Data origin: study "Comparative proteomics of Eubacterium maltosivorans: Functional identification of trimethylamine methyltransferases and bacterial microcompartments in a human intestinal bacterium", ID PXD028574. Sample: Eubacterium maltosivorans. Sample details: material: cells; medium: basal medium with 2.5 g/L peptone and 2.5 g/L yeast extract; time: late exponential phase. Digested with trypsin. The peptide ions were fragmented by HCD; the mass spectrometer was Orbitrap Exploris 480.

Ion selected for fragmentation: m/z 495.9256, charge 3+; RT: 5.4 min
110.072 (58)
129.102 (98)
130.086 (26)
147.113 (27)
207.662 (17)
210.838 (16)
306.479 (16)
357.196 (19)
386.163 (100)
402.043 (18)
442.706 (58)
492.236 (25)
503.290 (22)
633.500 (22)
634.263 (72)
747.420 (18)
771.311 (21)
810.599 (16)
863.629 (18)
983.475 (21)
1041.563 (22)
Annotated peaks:
147.113  y1
634.263  b6
771.311  b7
386.163  b7(2+)
442.706  b8(2+)
983.475  b9
492.236  b9(2+)
129.102  y1-H2O
130.086  y1-NH3
357.196  int. PMK
110.072  immonium H
Rank 1: RCESSAHLVPMKK - 0.90
Error: -2.8 ppm | Explained intensity: 74% | Backbone bonds with an ion: 5 of 12 | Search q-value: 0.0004 | From protein: 4Fe-4S dicluster domain-containing protein (CPZ25_006590, A0A4P9C6H4) | Position in protein: 1128-1140